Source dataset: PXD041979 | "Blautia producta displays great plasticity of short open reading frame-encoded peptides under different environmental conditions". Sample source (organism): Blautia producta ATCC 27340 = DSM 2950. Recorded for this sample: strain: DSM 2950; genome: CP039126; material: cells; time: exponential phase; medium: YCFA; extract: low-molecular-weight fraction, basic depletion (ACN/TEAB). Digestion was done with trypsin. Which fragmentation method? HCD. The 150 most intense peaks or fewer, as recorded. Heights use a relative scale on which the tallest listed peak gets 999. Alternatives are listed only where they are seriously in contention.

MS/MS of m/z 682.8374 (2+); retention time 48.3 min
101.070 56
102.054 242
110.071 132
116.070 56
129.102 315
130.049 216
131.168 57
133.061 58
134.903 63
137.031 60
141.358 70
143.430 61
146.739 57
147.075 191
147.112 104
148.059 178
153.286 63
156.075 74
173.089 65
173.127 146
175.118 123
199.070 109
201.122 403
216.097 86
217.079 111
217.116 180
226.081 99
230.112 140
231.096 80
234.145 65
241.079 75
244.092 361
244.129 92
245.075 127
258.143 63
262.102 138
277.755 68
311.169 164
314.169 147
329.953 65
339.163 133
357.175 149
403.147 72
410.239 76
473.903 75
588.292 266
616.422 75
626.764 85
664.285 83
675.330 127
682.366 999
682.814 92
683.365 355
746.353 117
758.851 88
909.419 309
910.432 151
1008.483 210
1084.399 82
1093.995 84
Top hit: ENIVYASPAADSK
How sure: almost certain
Formula: C59H93N15O22 | Matched intensity: 32% | Cleavages seen: 8 of 12 | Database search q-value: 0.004 | Source protein: Type II toxin-antitoxin system HicB family antitoxin (GXM18_17700, A0ABX6JAL2) | Peptide ends: one end was not made by the enzyme | Residues whose order the peaks leave open: E1-N2, P8-D11
Fragment matches: 102.054 [a1]; 129.102 [y1-H2O]; 147.112 [y1]; 216.097 [a2]; 217.116 [y2-NH3]; 226.081 [b2-H2O]; 234.145 [y2]; 244.092 [b2]; 339.163 [b3-H2O]; 357.175 [b3]; 588.292 [y6]; 675.330 [y7]; 746.353 [y8]; 909.419 [y9]; 1008.483 [y10]